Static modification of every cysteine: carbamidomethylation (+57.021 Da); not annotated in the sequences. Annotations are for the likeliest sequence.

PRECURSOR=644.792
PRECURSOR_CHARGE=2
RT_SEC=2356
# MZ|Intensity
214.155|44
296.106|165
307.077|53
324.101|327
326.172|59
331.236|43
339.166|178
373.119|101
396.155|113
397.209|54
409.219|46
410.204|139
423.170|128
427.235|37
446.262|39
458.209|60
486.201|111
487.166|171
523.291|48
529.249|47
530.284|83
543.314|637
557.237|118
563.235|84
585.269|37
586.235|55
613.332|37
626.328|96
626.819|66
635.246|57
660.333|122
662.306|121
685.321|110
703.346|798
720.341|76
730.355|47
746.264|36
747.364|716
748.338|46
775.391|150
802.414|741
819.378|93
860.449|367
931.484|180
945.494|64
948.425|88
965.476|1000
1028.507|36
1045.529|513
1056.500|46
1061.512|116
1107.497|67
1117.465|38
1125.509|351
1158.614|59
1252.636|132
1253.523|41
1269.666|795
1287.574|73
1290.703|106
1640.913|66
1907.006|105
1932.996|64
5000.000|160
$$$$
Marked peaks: y3 +IAK 331.236, y4 +D 446.262, y5 +P 543.314, y6 +C 703.346, y7 +V 802.414, y8 +Y 965.476, y9 +C 1125.509, b2 +YC 324.101, b3 +Y 487.166, b4 +V 586.235, b5 +C 746.264, y9-H2O 1107.497, a2 296.106, internal-PDI 326.172, internal-CPD 373.119, internal-PDIA 397.209, internal-CYV 423.170, internal-CPDI 486.201
Putative peptide: YCYVCPDIAK
Match confidence: 0.99
PTMs: only the fixed ones
Monoisotopic mass: 1287.5628 Da
Cleavages seen: 7 of 9
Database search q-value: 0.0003
Neutral mass: 1287.569 Da
Order not fixed by the main ion series: I8-K10
Probably mixed in: QNALLSEQIDR, 2+, precursor 643.84. Ions: y5 660.333, y6 747.364, y7 860.449, y10 1158.614

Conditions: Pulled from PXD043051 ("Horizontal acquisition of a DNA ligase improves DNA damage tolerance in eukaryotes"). Sample species: Adineta vaga. Sample details: material: whole animal soluble protein extract. Protein digestion was performed with trypsin. Analysis was carried out on timsTOF Pro.